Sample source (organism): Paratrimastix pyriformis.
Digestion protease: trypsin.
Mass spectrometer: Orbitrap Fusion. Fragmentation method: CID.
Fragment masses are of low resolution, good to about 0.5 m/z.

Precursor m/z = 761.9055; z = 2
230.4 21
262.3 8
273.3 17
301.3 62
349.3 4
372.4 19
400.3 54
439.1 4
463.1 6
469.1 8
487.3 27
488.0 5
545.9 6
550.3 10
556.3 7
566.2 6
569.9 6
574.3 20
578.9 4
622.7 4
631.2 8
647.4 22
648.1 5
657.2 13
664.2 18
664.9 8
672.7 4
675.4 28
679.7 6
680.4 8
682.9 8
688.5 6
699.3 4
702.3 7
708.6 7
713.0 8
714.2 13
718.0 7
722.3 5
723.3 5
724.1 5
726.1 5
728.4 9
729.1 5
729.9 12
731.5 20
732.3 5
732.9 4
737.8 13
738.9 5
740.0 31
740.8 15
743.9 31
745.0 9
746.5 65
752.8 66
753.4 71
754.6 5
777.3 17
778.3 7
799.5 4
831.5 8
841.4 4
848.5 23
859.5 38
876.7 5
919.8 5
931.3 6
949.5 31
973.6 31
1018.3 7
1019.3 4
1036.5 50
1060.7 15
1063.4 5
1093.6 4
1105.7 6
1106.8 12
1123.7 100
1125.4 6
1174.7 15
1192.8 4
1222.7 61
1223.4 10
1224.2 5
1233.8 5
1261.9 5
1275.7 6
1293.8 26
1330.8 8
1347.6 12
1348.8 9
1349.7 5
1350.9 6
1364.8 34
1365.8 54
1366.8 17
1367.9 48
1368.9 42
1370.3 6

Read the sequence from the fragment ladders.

The neutral mass is 1521.796 Da for the 2+ precursor at m/z 761.9055.

y ions: C-terminus first, starting mass water plus a proton (19.018):
y2 262.3: +243.3 = a mass that would fit D + Q, or E + N, or G + W, or R + S
y3 349.3: +87.0 = S
y4 463.1: +113.8 = N
y5 550.3: +87.2 = S
y7 777.3: +227.0 = a mass that would fit A + R, or L/I + N, or Q + V
y8 848.5: +71.2 = A
y9 949.5: +101.0 = T
y10 1036.5: +87.0 = S
y11 1123.7: +87.2 = S
y12 1222.7: +99.0 = V
Interval from the last y ion to the full peptide (MH+): 300.1 = A with the terminal +229.16

b ladder from the N-terminus, baseline proton = 1.007:
b1 301.3: +300.3 = A with the terminal +229.16
b2 400.3: +99.0 = V
b3 487.3: +87.0 = S
b4 574.3: +87.0 = S
b5 675.4: +101.1 = T
b6 746.5: +71.1 = A
b7 859.5: +113.0 = L/I
b8 973.6: +114.1 = N
b9 1060.7: +87.1 = S
b10 1174.7: +114.0 = N
Remaining mass between the last b ion and MH+ - H2O: 330.1 = a gap (residues unknown)

From these steps alone: (tmt)-AVSSTALNSNS(243.3 Da). L stands for leucine or isoleucine, which have the same mass.

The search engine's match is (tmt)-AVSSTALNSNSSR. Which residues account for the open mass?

Gap 243.3 -> SR (243.133)
Peptide mass: 1521.795 Da (calculated).

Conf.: high, 99%
Peak assignments: {"262.3": "y2", "349.3": "y3", "463.1": "y4", "550.3": "y5", "777.3": "y7", "848.5": "y8", "949.5": "y9", "1036.5": "y10", "1123.7": "y11", "1222.7": "y12", "301.3": "b1", "400.3": "b2", "487.3": "b3", "574.3": "b4", "675.4": "b5", "746.5": "b6", "859.5": "b7", "973.6": "b8", "1060.7": "b9", "1174.7": "b10", "556.3": "b4-H2O", "728.4": "b6-H2O", "1330.8": "b12-H2O", "273.3": "a1", "372.4": "a2", "647.4": "a5 or y6-NH3", "752.8": "p-H2O++", "778.3": "y7 isotope"}